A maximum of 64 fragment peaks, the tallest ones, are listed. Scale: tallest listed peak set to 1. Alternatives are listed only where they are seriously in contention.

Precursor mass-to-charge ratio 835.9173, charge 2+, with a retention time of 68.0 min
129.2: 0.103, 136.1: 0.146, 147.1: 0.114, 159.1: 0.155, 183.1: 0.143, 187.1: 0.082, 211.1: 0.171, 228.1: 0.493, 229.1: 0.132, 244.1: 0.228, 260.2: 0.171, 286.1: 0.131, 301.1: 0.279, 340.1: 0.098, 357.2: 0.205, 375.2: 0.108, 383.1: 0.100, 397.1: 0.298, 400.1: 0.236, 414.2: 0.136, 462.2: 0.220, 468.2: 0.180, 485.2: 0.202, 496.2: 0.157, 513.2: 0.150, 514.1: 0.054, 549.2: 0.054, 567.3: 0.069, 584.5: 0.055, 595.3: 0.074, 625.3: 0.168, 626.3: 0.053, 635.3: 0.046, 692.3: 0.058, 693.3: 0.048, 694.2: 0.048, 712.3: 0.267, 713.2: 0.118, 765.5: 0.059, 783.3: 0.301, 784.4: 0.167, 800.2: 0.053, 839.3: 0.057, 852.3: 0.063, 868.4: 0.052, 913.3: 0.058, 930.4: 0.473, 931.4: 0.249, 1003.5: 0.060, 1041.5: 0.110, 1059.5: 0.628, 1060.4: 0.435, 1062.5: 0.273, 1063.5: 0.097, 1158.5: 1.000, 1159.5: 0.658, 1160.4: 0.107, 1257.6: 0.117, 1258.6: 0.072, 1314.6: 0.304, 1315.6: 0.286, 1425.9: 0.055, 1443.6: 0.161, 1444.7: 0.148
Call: LNEGVVEFASYSDLK
Confidence in the match: 99%
Modifications: none
Calculated mass: 1669.8199 Da
Intensity explained: 75%
Peak identities:
- y1, 147.1
- y2, 260.2
- y3, 375.2
- y4, 462.2
- y5, 625.3
- y6, 712.3
- y7, 783.3
- y8, 930.4
- y9, 1059.5
- y10, 1158.5
- y11, 1257.6
- y12, 1314.6
- y13, 1443.6
- b2, 228.1
- b3, 357.2
- b4, 414.2
- b5, 513.2
- y7-H2O, 765.5
- y7-H2O++, 383.1
- y8-NH3, 913.3
- y9-H2O, 1041.5
- b2-NH3, 211.1
- b3-NH3, 340.1
- b4-NH3, 397.1
- b5-NH3, 496.2
- b6-NH3, 595.3
- a5, 485.2
- imm(Y), 136.1
- b5 13C, 514.1
- y5 13C, 626.3
- y6 13C, 713.2
- y7 13C, 784.4
- y8 13C, 931.4
- y9 13C, 1060.4
- y10 13C, 1159.5
- y11 13C, 1258.6
- y12 13C, 1315.6
- y13 13C, 1444.7

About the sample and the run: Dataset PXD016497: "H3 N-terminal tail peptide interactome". Organism of origin: Xenopus laevis. The study asks why the histone variant H3.3, and in particular its serine 31, is required for Xenopus gastrulation. Biotinylated H3.3 N-terminal tail peptides (wild type, S31A, phospho-mimic S31D) were used as baits in pull-downs from interphase or mitotic Xenopus egg extracts to identify proteins attracted or repelled by the S31 change. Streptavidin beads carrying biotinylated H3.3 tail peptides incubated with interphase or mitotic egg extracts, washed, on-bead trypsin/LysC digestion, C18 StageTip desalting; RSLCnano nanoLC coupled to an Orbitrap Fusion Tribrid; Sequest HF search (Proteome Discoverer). Experimental condition: material: egg extract; extract: biotinylated H3.3 N-terminal tail peptide pull-down, streptavidin beads. The peptides result from digestion with trypsin. Fragmentation type: HCD. Expect fragment mass errors of up to 0.5 m/z.